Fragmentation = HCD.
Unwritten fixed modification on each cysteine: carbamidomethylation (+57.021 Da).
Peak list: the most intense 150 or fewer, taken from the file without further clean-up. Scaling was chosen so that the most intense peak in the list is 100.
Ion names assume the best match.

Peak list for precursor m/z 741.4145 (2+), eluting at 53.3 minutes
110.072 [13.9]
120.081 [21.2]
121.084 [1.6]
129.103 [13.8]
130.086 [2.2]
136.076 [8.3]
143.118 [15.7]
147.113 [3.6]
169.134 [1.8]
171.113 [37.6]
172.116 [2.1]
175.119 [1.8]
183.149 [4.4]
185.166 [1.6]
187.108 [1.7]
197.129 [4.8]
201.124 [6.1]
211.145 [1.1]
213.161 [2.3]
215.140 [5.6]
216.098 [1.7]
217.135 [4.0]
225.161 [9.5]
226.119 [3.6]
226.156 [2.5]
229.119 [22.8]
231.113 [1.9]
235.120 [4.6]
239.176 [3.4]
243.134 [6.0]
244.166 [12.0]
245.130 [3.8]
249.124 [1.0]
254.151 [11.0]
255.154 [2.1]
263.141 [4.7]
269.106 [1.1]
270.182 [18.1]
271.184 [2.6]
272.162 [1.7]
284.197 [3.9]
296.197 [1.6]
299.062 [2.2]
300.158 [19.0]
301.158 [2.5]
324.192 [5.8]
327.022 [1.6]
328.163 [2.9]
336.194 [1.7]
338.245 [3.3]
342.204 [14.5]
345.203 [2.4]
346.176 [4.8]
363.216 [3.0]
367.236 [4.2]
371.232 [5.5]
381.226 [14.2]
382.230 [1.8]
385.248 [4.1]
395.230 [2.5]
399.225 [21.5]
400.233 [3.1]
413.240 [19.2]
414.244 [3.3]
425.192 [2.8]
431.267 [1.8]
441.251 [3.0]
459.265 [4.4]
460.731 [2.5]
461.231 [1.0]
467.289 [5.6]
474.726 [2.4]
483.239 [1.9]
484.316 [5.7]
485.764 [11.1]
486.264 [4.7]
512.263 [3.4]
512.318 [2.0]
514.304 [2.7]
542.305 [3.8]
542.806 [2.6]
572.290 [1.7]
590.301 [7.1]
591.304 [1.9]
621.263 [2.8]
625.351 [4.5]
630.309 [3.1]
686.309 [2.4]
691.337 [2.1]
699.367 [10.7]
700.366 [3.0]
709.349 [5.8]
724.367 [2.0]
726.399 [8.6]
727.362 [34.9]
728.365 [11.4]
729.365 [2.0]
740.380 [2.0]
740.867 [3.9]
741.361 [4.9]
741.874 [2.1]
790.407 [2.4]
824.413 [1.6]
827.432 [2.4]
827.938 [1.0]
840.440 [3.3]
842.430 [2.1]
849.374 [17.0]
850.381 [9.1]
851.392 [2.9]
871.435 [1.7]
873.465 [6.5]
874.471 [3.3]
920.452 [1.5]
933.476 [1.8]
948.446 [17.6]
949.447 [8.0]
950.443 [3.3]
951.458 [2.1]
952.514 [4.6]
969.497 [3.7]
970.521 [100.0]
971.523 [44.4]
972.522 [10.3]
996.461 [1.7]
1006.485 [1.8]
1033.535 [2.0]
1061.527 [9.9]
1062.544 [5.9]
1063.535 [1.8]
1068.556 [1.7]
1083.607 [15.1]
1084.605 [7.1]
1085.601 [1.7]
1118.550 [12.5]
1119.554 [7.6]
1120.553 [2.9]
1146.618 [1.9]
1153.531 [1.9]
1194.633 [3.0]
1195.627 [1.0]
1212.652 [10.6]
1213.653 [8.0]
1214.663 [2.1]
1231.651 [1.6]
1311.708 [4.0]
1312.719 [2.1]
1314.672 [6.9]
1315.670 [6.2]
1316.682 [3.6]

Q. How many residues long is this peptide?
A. Peptide length = 13 residues.

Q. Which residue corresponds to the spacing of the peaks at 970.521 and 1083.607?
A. The residue mass of leucine or isoleucine (L/I) is 113.084, which matches the gap of 113.086.

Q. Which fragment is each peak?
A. y1+ at 147.11 | y2+ at 244.17 | y3+ at 381.23 | y4+ at 512.26 | y5+ at 625.35 | y6+ at 726.40 | y7+ at 873.47 | y8+ at 970.52 | y8++ at 485.76 | y9+ at 1083.61 | y9++ at 542.31 | y10+ at 1212.65 | y11+ at 1311.71 | b2+ at 171.11 | b3+ at 270.18 | b4+ at 399.23 | y1-H2O+ at 129.10 | y1-NH3+ at 130.09 | y2-H2O+ at 226.16 | y3-H2O+ at 363.22 | y8-H2O+ at 952.51 | y10-H2O+ at 1194.63 | a2+ at 143.12 | a4+ at 371.23 | internal LP-CO at 183.15 | internal TL-H2O at 197.13 | internal VE-CO at 201.12 | internal LP at 211.15 | internal TL at 215.14 | internal PF-CO at 217.14 | internal VE at 229.12 | internal FT-H2O at 231.11 | internal HP at 235.12 | internal EL at 243.13 | internal PF at 245.13 | internal FT at 249.12 | internal MH at 269.11 | internal AVE at 300.16 | internal VEL-H2O at 324.19 | internal VEL at 342.20 | internal PFT at 346.18 | internal AVEL at 413.24 | internal LPFT at 459.27 | internal TLMH at 483.24 | internal PFTLM at 590.30 | internal PFTLMH at 727.36 | Imm-H at 110.07 | Imm-F at 120.08 | Imm-F 13C at 121.08 | b2+ 13C at 172.12 | b3+ 13C at 271.18 | internal AVE 13C at 301.16 | y3+ 13C at 382.23 | b4+ 13C at 400.23 | internal AVEL 13C at 414.24 | y8++ 13C at 486.26 | y9++ 13C at 542.81 | internal PFTLM 13C at 591.30 | internal PFTLMH 13C at 728.37 | internal PFTLMH 13C2 at 729.37 | y7+ 13C at 874.47 | y8+ 13C at 971.52 | y8+ 13C2 at 972.52 | y9+ 13C at 1084.61 | y9+ 13C2 at 1085.60 | y10-H2O+ 13C at 1195.63 | y10+ 13C at 1213.65 | y10+ 13C2 at 1214.66 | y11+ 13C at 1312.72

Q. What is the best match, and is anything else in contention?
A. {"VAVELPFTLMHPK": "firm, 99%"}

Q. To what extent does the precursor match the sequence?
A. m/z calculated: 741.4129. Resulting error: +2.2 ppm.

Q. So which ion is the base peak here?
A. The ion at m/z 970.521 is y8+, corresponding to the last 8 residues (PFTLMHPK), charge 1+.

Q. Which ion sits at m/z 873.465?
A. The m/z 873.465 peak is y7+, meaning the last 7 residues (FTLMHPK), charge 1+.

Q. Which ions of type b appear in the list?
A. b2, b3 and b4.